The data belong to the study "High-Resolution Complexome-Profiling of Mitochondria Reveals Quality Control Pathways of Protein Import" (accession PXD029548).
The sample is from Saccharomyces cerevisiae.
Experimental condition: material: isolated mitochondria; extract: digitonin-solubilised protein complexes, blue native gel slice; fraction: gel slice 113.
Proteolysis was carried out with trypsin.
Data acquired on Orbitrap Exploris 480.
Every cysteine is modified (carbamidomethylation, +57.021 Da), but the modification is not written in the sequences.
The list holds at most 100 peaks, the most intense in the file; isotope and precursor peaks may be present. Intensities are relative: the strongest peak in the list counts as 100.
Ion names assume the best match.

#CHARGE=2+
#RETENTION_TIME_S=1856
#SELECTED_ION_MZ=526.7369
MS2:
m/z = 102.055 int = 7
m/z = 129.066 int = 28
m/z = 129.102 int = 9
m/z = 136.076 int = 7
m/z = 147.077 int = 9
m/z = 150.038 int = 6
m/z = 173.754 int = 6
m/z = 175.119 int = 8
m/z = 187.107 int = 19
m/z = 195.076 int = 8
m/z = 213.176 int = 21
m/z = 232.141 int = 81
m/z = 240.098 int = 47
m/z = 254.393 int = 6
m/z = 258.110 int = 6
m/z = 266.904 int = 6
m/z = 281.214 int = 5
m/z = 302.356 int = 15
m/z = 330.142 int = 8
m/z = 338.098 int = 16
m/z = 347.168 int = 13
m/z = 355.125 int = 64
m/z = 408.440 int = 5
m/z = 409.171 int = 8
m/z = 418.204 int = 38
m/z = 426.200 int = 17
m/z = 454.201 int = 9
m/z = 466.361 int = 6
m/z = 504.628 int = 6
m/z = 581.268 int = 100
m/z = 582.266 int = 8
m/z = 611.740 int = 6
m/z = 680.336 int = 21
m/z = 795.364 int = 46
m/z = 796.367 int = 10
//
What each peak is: 175.119 (y1 +R); 232.141 (y2 +G); 347.168 (y3 +D); 418.204 (y4 +A); 581.268 (y5 +Y); 680.336 (y6 +V); 795.364 (y7 +D); 258.110 (b2 +EQ); 330.142 (y3-NH3); 240.098 (b2-H2O); 355.125 (b3-H2O); 102.055 (a1); 136.076 (imm(Y)); 582.266 (y5 isotope); 796.367 (y7 isotope)
Best candidate: EQDVYADGR
Certainty: 99%
Formula: C43H65N13O18
Intensity explained: 69%
Backbone bonds with an ion: 7 of 8
Neutral mass: 1051.459 Da